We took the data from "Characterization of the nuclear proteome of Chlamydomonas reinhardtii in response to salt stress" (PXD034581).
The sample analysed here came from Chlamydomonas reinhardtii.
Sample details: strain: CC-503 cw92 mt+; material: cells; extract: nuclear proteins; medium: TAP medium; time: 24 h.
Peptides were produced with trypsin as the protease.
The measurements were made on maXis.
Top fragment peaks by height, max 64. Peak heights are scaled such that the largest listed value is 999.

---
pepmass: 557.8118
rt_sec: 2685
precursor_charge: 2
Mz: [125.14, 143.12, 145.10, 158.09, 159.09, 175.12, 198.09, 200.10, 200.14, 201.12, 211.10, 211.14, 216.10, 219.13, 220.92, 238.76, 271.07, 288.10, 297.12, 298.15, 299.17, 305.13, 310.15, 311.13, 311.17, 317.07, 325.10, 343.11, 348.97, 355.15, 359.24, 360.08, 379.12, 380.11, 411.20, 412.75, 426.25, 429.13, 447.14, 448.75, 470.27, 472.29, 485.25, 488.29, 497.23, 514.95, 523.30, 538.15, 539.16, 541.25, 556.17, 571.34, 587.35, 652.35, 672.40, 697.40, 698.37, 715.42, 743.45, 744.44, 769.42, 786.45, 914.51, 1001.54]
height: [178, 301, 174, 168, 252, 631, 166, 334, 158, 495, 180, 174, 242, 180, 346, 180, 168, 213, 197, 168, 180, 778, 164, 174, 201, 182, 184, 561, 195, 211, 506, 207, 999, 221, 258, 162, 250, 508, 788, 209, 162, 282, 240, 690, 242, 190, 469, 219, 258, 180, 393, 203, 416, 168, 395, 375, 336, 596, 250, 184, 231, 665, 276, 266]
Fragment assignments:
175.12: y1 +R
359.24: y3 +AL
488.29: y4 +E
587.35: y5 +V
715.42: y6 +Q
786.45: y7 +A
914.51: y8 +Q
1001.54: y9 +S
201.12: b2 +LS
158.09: y1-NH3
470.27: y4-H2O
697.40: y6-H2O
698.37: y6-NH3
769.42: y7-NH3
448.75: y8-H2O^2
311.17: b3-H2O
299.17: int. AQV
Peptide: LSQAQVEALR (0.99)
Modified residues: none
Calculated mass: 1113.6142 Da
Precursor error: -4.6 ppm
Explained intensity: 33%
Source protein: RNA helicase (CHLRE_12g526850v5, A0A2K3D4J1)
Position in protein: 518-527
Taxon: Chlamydomonas reinhardtii
Order not fixed by the main ion series: A8-L9